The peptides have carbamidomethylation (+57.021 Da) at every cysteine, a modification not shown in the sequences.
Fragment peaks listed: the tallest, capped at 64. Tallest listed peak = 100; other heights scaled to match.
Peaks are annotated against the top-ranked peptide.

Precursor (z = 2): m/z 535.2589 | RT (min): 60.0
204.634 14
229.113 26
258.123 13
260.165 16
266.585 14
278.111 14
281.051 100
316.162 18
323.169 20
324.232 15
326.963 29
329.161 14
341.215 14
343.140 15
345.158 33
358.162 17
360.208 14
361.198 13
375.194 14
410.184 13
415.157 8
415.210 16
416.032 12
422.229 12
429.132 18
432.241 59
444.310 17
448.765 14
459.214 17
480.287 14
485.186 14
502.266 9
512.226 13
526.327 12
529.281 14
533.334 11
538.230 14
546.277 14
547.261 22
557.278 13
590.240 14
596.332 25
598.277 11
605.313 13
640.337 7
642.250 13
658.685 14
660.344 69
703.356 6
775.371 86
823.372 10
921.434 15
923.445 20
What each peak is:
- y2, 361.198
- y4, 547.261
- y5, 660.344
- y6, 775.371
- y3-17, 415.210
Possible sequences:
  FFDLDAWR (99%)
Precursor mass error: +0.3 ppm
Bonds covered: 4 of 7

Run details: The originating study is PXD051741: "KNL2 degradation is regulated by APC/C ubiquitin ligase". Organism of origin: Arabidopsis thaliana. Experimental condition: extract: IgG bead affinity purification, in-gel tryptic digest. Proteins were proteolysed with trypsin. The spectra were recorded on maXis.